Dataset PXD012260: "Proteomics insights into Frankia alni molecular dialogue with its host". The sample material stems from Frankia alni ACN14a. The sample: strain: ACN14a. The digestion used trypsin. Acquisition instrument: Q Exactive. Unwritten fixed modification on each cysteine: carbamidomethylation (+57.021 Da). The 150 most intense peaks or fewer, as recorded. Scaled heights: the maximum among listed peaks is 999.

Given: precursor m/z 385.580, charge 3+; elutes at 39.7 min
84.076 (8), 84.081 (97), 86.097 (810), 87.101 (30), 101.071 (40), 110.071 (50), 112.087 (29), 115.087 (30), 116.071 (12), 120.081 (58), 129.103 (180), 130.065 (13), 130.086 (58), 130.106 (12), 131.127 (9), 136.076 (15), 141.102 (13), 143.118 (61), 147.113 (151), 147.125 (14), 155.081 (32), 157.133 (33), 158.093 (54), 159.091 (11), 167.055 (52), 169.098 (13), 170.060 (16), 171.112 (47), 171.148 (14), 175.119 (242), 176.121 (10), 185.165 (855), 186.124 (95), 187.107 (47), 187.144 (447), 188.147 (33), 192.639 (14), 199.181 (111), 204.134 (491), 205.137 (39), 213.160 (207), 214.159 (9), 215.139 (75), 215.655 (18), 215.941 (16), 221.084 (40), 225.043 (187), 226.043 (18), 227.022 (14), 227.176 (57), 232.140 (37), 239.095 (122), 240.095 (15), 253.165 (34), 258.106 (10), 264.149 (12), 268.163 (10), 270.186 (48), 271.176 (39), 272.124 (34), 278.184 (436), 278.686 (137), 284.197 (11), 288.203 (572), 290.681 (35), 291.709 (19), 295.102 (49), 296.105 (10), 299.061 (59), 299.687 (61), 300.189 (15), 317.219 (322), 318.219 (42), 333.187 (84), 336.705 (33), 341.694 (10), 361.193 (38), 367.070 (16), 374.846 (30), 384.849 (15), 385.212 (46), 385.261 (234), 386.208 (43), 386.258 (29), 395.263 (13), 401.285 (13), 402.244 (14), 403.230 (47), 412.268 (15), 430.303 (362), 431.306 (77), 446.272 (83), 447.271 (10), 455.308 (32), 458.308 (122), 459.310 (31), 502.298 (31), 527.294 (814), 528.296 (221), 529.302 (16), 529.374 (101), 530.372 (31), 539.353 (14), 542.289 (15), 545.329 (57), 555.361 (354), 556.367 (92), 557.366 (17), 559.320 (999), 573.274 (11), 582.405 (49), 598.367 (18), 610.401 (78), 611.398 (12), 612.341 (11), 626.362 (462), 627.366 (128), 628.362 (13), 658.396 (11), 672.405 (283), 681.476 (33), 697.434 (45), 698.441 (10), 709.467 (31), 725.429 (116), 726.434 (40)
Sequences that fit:
#1 LRAADVVLLGK (99%)
Formula: C52H95N15O14
Calculated mass: 1153.7183 Da
Intensity explained: 38%
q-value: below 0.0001
Organism: Frankia alni
Order not fixed by the main ion series: L1-A4
Interpreted peaks: 84.081 is imm. K-NH3, 86.097 is imm. L/I, 87.101 is imm. L/I isotope, 112.087 is imm. R-NH3, 129.103 is y1-H2O, 130.086 is y1-NH3, 130.106 is y1-H2O isotope, 147.113 is y1, 186.124 is y2-H2O, 187.107 is y2-NH3, 204.134 is y2, 205.137 is y2 isotope, 215.655 is y4++, 253.165 is b2-NH3, 264.149 is b5++, 284.197 is int(LLG), 317.219 is y3, 412.268 is b4, 430.303 is y4, 431.306 is y4 isotope, 527.294 is b5, 528.296 is b5 isotope, 529.302 is b5 2nd isotope, 529.374 is y5, 598.367 is a6, 626.362 is b6, 627.366 is b6 isotope, 697.434 is a7, 698.441 is a7 isotope, 725.429 is b7, 726.434 is b7 isotope